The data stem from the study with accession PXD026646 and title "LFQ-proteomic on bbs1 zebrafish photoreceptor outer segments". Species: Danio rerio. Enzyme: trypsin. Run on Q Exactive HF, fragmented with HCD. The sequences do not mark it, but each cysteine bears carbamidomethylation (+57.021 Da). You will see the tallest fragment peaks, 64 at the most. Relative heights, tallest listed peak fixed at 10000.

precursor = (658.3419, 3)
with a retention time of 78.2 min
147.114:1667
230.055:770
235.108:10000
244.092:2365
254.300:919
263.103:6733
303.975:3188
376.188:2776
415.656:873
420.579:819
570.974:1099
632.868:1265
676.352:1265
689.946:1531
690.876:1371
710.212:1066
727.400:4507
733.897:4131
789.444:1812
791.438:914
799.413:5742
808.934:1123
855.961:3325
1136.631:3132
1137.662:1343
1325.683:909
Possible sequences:
1. DFLMSDKPLHLEASLEK (very high)
Chemical formula: C88H141N21O28S
Explained intensity: 66%
Cleavages seen: 8 of 16
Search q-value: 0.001
Measured neutral mass: 1972.004 Da
Stretches of unproven order: D1-F2, S5-D6, P8-H10, E12-E16
What each peak is:
147.114:1667 y1
230.055:770 ?
235.108:10000 a2
244.092:2365 ?
254.300:919 ?
263.103:6733 b2
303.975:3188 ?
376.188:2776 b3
415.656:873 ?
420.579:819 ?
570.974:1099 y15+++
632.868:1265 y11++
676.352:1265 y6
689.946:1531 ?
690.876:1371 ?
710.212:1066 ?
727.400:4507 ?
733.897:4131 y13++
789.444:1812 y7
791.438:914 ?
799.413:5742 y14++
808.934:1123 ?
855.961:3325 y15++
1136.631:3132 y10
1137.662:1343 ?
1325.683:909 ?